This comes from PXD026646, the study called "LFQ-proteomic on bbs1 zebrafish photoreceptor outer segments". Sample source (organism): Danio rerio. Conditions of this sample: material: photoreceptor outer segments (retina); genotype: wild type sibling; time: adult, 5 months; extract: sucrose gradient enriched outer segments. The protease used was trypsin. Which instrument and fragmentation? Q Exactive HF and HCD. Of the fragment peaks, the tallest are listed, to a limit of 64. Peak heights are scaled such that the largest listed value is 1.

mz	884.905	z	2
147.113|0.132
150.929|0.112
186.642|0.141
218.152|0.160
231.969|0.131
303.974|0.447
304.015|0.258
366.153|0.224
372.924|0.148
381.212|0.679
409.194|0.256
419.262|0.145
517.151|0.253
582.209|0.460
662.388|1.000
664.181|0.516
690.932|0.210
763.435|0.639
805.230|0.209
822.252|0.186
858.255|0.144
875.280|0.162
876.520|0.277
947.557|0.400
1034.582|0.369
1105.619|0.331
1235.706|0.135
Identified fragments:
y1: 147.113
y2: 218.152
b3: 366.153
y3: 381.212
b4: 517.151
y6: 662.388
b5: 664.181
y7: 763.435
b7-NH3: 805.230
b7: 822.252
b8-H2O: 875.280
y8: 876.520
y9: 947.557
y10: 1034.582
y11: 1105.619
Likeliest peptide: HNNC(triox)M(ox)ASALTPAIYAK
Confidence in the match: 90%
Monoisotopic mass: 1767.7920 Da | Bond coverage: 11 of 15 | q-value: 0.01 | Source protein: Creatine kinase S-type, mitochondrial (ckmt2a, A0A2R9YJH5) | Protein's organism: Danio rerio | Residues the ladder does not order: H1-N3, P11-I13